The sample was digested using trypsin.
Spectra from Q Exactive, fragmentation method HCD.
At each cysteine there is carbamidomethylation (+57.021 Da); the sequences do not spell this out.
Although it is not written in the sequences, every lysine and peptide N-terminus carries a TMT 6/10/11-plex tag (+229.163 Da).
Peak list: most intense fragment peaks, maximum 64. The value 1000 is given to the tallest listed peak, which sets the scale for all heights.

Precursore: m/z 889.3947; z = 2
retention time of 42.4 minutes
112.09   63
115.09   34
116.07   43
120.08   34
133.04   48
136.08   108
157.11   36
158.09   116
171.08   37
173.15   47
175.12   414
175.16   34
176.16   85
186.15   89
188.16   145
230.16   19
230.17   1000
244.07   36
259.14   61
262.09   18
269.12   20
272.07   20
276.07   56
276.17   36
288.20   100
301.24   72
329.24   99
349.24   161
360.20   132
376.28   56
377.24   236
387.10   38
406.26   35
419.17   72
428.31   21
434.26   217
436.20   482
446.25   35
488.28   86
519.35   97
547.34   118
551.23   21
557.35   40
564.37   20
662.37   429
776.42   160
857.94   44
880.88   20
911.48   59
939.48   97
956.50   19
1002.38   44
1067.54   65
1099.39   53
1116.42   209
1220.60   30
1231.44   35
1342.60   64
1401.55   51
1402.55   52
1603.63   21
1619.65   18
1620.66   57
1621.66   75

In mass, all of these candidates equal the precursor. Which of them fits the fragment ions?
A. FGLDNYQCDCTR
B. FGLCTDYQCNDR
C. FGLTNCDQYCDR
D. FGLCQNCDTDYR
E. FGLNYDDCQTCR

FGLDNYQCDCTR, candidate A. Count the b and y ions that match: 16 for A, 6 for B, 6 for C, 6 for D and 9 for E.

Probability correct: 0.99
Annotated peaks:
230.17 → tag ion
436.20 → y3
662.37 → b4
175.12 → y1
377.24 → b1
434.26 → b2
1116.42 → y8
349.24 → a1
776.42 → b5
547.34 → b3
158.09 → y1-NH3
136.08 → Y immonium
939.48 → b6
519.35 → a3
419.17 → y3-NH3
1067.54 → b7
1342.60 → b9
112.09 → R-NH3 immonium
259.14 → y2-NH3
911.48 → a6
276.07 → int CD
1099.39 → y8-NH3
1402.55 → y11 13C
1401.55 → y11
133.04 → C(cam) immonium
1002.38 → y7
157.11 → y1-H2O
276.17 → y2
244.07 → int CT-H2O
1231.44 → y9
406.26 → a2
120.08 → F immonium
551.23 → y4
880.88 → precursor-NH3++
262.09 → int CT